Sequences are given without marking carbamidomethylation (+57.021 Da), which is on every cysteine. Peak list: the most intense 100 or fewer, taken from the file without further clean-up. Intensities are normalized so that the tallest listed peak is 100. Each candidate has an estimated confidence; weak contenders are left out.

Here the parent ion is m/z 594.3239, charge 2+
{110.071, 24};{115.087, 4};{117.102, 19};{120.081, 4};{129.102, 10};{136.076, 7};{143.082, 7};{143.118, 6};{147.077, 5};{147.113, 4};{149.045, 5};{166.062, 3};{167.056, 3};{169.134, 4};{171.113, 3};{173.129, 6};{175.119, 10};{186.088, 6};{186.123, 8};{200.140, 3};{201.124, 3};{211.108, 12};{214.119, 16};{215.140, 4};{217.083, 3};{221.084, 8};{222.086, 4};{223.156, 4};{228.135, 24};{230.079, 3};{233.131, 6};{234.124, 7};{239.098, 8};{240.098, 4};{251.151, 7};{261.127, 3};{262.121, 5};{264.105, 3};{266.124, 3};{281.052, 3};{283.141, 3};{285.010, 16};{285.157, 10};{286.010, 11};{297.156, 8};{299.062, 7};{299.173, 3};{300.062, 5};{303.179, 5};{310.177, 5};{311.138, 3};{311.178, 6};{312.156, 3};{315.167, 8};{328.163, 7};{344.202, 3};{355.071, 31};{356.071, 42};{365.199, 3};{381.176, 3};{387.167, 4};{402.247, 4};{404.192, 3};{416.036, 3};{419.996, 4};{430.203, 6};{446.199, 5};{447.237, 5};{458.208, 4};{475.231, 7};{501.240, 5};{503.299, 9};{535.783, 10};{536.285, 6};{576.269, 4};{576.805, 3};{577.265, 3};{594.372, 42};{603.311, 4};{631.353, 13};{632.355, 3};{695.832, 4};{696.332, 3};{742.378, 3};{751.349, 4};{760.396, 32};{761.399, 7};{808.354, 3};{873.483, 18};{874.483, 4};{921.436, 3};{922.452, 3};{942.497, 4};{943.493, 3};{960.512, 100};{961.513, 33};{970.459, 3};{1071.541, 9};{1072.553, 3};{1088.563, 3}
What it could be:
  VQSIEQTVQR, probability 0.99
Modifications: none
Monoisotopic mass: 1186.6306 Da
Mass error: +2.2 ppm
Share of listed intensity explained: 39%
Bond coverage: 9 of 9
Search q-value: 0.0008
Protein match: Cubilin (cubn, A0A8M9PME6)
Protein positions: 121-130
Taxon: Danio rerio
Marked peaks:
175.119	y1
200.140	a2
211.108	b2-NH3
228.135	b2
297.156	b3-H2O
303.179	y2
315.167	b3
402.247	y3
503.299	y4
535.783	y9-H2O^2
536.285	y9-H2O^2 M+1
631.353	y5
632.355	y5 M+1
760.396	y6
761.399	y6 M+1
873.483	y7
874.483	y7 M+1
942.497	y8-H2O
943.493	y8-H2O M+1
960.512	y8
961.513	y8 M+1
1071.541	y9-NH3
1072.553	y9-NH3 M+1
1088.563	y9

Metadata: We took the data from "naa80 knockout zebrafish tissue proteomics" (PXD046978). The analysed material came from Danio rerio. Zebrafish carrying CRISPR knockout alleles of naa80, the actin N-terminal acetyltransferase, were used to test whether Naa80 acetylates actins in vivo. Skeletal muscle, heart and gut from wild-type, heterozygous and homozygous (two allele) adult fish were analysed by shotgun proteomics to read actin N-terminal acetylation status. Sample conditions: material: gut; genotype: wild type. Peptides were generated by digestion with trypsin. Instrument = Orbitrap Exploris 480; fragmentation = HCD.